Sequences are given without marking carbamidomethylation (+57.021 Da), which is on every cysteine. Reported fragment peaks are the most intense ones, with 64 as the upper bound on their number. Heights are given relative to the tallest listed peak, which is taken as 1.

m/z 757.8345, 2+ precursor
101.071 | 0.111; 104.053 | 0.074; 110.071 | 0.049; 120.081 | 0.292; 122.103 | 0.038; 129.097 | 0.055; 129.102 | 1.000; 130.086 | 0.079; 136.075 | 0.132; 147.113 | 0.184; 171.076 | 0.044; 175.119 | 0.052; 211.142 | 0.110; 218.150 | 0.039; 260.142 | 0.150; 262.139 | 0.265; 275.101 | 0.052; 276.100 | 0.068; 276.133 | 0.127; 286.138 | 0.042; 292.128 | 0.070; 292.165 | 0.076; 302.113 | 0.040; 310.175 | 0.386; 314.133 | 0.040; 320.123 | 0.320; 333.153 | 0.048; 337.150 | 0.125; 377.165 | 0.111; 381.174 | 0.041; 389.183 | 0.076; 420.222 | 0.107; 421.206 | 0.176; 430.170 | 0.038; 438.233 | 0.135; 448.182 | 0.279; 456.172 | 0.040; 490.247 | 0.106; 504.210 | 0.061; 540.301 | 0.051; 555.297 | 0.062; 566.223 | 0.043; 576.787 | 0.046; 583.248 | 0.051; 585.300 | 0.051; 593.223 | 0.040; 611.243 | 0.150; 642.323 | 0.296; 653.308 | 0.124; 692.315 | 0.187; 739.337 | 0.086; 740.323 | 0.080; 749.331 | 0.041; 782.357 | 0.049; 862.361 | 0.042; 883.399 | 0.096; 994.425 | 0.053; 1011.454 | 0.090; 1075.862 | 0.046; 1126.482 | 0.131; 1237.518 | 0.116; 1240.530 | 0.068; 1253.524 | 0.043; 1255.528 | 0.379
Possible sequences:
1. MKEDQTEYLDDK (99%)
Modifications: none
Elemental formula: C63H99N15O26S
Calculated monoisotopic mass: 1513.6606 Da
Mass error: -4.1 ppm
Cleavages seen: 11 of 11
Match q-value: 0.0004
Precursor neutral mass: 1513.654 Da
Identified fragments:
147.113: y(1)
262.139: y(2)
377.165: y(3)
490.247: y(4)
653.308: y(5)
782.357: y(6)
883.399: y(7)
1011.454: y(8)
1126.482: y(9)
1255.528: y(10)
692.315: y(11)^2
260.142: b(2)
389.183: b(3)
504.210: b(4)
862.361: b(7)
1253.524: b(10)
129.102: y(1)-H2O
130.086: y(1)-NH3
994.425: y(8)-NH3
1237.518: y(10)-H2O
749.331: prec-NH3^2
101.071: imm. Q
104.053: imm. M
136.075: imm. Y

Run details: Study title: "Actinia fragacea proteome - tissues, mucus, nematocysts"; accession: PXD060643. Sample from Actinia fragacea. The peptides come from proteins digested with trypsin. Acquisition instrument: Q Exactive HF.